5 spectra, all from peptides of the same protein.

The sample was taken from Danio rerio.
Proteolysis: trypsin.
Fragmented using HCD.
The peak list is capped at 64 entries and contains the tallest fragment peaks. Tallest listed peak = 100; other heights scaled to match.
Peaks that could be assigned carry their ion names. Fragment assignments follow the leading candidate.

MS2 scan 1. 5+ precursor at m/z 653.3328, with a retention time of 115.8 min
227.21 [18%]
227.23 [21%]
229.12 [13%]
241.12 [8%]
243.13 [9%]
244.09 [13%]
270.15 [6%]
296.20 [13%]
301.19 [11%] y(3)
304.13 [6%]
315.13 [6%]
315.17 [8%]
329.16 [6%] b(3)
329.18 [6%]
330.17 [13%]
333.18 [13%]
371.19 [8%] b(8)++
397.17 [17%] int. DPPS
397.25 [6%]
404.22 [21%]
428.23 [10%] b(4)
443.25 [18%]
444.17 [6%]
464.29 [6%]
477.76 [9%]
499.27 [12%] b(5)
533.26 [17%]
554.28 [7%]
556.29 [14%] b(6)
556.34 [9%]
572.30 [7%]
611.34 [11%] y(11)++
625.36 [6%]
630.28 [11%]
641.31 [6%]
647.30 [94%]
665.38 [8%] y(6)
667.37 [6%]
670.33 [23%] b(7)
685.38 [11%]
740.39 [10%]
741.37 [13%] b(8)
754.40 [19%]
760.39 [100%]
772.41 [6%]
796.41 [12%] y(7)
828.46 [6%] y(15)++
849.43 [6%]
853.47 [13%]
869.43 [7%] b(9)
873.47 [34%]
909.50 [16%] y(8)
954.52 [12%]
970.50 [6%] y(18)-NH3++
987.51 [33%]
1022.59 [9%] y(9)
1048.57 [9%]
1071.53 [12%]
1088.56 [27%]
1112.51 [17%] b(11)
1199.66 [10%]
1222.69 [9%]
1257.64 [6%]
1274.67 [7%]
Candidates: {"RGDVAGNAQQDPPSDVSSFIAQIIMLNHPGK": 0.99}
Probable second peptide in the scan: ITVELESVTNLLNEAEGK, 3+, precursor 653.68. Ions: y(3) 333.18, y(4) 404.22, b(4) 443.25, y(5) 533.26, b(5) 556.34, y(6) 647.30, b(6) 685.38, y(7) 760.39, b(7) 772.41, y(8) 873.47, y(9) 987.51, y(10) 1088.56, b(11) 1199.66, y(12) 1274.67

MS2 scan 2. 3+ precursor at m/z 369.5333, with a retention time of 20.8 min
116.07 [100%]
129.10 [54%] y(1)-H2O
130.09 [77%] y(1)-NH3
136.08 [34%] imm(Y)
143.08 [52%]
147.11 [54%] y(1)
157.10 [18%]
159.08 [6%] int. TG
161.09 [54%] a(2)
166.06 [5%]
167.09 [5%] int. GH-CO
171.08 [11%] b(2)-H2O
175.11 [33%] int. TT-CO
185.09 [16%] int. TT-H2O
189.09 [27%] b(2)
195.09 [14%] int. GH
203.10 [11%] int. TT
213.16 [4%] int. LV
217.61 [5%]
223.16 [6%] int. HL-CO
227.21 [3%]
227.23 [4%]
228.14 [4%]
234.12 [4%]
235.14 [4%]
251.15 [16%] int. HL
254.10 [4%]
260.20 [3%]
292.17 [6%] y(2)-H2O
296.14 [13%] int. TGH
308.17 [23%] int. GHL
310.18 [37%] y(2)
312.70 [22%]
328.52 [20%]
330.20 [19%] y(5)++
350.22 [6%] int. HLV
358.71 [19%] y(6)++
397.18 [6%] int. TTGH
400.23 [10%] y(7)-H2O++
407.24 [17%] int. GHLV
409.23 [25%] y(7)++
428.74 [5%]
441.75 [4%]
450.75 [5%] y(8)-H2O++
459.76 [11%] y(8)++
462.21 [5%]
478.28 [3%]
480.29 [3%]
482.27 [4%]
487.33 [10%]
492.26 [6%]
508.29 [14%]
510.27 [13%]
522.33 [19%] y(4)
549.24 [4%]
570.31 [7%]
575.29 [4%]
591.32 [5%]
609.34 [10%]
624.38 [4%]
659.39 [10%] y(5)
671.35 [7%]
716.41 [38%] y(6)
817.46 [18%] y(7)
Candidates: {"STTTGHLVYK": 0.99}

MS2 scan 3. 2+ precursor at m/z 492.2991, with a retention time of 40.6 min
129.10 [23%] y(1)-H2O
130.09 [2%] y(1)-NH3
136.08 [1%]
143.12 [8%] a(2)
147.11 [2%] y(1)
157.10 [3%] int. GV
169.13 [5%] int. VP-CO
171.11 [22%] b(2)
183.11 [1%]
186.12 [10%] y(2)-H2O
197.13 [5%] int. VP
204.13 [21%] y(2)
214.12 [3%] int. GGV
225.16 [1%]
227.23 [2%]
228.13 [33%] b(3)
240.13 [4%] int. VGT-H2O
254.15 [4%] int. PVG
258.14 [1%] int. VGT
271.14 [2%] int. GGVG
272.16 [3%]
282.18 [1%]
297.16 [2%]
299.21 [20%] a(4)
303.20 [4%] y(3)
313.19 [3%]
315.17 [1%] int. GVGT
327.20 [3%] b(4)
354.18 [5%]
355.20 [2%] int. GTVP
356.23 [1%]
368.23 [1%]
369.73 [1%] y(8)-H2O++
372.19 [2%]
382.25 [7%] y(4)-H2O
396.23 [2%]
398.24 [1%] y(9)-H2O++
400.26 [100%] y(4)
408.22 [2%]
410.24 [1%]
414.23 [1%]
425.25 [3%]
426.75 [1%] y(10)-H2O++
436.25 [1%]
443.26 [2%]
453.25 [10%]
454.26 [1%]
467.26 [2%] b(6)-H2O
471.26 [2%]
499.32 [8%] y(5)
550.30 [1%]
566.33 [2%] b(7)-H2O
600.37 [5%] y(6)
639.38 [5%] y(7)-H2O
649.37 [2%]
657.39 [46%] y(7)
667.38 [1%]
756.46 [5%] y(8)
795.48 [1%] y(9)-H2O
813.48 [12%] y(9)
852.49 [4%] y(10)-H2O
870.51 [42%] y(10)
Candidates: {"IGGVGTVPVGK": 0.99}

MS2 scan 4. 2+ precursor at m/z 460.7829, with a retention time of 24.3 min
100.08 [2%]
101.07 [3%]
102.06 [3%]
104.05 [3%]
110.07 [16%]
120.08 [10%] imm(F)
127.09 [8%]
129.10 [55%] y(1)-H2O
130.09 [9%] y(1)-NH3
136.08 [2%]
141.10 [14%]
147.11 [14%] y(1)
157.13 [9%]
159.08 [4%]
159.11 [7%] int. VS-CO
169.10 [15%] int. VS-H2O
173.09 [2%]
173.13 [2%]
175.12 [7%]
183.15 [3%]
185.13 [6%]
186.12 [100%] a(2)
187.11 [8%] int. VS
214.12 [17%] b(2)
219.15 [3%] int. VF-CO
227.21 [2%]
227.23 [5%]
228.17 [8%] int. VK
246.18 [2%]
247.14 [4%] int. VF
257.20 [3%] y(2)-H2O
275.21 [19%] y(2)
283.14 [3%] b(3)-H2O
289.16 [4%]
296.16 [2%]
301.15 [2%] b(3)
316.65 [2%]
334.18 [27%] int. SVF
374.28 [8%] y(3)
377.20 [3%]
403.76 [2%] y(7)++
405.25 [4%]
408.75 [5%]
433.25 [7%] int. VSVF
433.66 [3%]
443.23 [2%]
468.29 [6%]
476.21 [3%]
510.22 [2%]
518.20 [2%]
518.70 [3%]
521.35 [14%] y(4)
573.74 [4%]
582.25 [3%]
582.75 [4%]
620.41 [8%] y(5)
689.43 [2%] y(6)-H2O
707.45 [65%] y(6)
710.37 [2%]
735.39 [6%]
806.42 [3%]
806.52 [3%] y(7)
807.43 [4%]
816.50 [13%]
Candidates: {"NVSVFVKK": 0.99}

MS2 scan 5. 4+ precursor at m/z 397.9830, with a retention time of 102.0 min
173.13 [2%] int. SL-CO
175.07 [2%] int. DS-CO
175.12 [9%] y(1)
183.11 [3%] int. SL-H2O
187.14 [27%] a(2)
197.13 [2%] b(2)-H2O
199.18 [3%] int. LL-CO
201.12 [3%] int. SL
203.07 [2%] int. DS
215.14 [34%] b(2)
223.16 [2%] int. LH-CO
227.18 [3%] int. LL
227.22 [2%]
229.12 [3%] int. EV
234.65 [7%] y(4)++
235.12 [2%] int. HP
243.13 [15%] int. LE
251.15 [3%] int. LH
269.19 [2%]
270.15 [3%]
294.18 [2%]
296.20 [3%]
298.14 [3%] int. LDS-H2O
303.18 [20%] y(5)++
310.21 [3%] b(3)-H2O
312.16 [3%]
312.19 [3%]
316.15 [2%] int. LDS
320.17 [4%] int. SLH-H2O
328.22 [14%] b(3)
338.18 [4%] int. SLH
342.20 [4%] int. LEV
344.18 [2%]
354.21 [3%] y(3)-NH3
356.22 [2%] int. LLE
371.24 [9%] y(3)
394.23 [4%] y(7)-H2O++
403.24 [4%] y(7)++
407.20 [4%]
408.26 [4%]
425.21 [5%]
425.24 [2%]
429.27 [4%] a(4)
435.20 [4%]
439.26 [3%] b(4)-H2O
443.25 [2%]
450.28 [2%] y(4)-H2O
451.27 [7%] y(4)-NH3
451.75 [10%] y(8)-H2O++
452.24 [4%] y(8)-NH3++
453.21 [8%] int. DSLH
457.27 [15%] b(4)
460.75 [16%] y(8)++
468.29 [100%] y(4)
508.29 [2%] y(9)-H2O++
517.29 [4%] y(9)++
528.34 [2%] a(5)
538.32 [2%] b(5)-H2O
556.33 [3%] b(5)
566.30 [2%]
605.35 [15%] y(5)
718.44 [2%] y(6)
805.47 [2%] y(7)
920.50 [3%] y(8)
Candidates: {"TLLEVLDSLHPPVR": 0.99}

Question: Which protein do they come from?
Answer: Elongation factor 1-alpha (eef1a1l3, Q7ZWA1).

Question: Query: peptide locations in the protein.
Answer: STTTGHLVYK (46-55), NVSVFVKK (198-205), TLLEVLDSLHPPVR (252-265), IGGVGTVPVGK (281-291), RGDVAGNAQQDPPSDVSSFIAQIIMLNHPGK (347-377).

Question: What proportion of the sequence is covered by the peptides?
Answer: Of 483 residues, they cover 74 (15%).